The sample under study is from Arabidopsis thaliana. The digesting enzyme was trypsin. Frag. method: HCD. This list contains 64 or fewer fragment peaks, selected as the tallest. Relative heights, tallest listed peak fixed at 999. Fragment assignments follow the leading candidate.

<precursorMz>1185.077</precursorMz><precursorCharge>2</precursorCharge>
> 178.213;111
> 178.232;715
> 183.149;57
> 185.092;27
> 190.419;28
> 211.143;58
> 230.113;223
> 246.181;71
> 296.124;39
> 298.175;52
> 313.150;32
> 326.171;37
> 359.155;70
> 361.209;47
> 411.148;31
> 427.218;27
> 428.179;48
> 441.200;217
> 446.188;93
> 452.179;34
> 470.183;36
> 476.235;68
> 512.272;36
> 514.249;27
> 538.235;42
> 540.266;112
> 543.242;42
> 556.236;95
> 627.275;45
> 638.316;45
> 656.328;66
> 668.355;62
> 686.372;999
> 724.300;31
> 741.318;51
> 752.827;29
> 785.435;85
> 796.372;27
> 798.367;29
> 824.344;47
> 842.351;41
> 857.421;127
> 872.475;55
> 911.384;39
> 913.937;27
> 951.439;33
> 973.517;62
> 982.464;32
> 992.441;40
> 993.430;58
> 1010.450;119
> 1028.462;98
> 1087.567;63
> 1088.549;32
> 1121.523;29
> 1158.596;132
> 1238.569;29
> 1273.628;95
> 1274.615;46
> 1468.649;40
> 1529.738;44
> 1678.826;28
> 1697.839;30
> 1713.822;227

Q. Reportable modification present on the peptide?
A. No modification to report.

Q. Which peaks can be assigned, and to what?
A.
mz,ion
246.181,y2
361.209,y3
476.235,y4
686.372,y6
785.435,y7
872.475,y8
973.517,y9
1087.567,y10
1158.596,y11
1273.628,y12
1529.738,y15
1713.822,y17
857.421,y17 2+
230.113,b2
359.155,b3
446.188,b4
543.242,b5
656.328,b6
668.355,y6-H2O
428.179,b4-H2O
638.316,b6-H2O
951.439,b10-NH3
183.149,internal-PL-CO
185.092,internal-SP
211.143,internal-PL
298.175,internal-SPL
313.150,internal-PSGA
326.171,internal-PLD
427.218,internal-ESPL
441.200,internal-PLDD
540.266,internal-PLDDV
556.236,internal-PSGAQD

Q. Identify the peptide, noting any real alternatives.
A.
1) TQESPLPSGAQDANTSVPLDDVK, 99%

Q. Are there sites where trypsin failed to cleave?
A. No site was missed.

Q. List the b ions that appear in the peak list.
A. b2, b3, b4, b5 and b6.

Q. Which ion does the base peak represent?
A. m/z 686.372 is due to y6, that is, the last 6 residues (PLDDVK), charge 1+.

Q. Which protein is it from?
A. Ubinuclein-1 (UBN1, Q8RX78), residues 219 to 241; the same sequence is also encoded elsewhere (other genes: 4).